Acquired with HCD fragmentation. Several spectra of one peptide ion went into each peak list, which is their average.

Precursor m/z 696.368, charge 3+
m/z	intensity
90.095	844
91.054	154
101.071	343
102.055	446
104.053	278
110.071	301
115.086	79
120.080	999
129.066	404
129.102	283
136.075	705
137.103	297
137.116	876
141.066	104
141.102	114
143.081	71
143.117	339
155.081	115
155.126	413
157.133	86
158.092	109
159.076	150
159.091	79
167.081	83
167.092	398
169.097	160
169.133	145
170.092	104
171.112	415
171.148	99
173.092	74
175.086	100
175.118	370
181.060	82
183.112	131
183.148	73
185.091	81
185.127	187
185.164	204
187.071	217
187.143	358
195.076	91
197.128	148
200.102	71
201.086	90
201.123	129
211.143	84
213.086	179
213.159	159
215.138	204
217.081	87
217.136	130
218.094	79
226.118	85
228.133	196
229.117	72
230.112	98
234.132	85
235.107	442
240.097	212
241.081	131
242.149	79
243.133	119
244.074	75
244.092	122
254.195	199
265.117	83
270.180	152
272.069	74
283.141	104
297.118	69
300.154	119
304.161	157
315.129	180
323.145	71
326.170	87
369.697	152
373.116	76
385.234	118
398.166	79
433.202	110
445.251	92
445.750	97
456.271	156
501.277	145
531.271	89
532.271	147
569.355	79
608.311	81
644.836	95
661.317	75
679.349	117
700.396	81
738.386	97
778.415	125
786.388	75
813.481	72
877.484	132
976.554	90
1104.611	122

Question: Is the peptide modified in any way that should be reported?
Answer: Yes, specifically a heavy SILAC label on K9 and a heavy SILAC label on K18.

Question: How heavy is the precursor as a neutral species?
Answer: Neutral mass = 3 × (m/z − 1.00728) = 2086.082 Da.

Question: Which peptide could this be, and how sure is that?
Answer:
1. IGEQEYFDK[Label:13C(6)15N(2)]GVLMIAMVK[Label:13C(6)15N(2)] - near certain

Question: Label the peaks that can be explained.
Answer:
  155.126 y1 +K[Label:13C(6)15N(2)]
  254.195 y2 +V
  385.234 y3 +M
  456.271 y4 +A
  569.355 y5 +I
  700.396 y6 +M
  813.481 y7 +L
  171.112 b2 +IG
  300.154 b3 +E
  137.116 y1-H2O
  143.117 a2
  270.180 internal GVL
  297.118 internal GEQ-H2O
  315.129 internal GEQ
  101.071 immonium Q
  102.055 immonium E
  104.053 immonium M
  120.080 immonium F
  136.075 immonium Y

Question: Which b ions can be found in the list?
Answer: b2 and b3.

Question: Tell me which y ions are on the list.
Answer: y1, y2, y3, y4, y5, y6 and y7.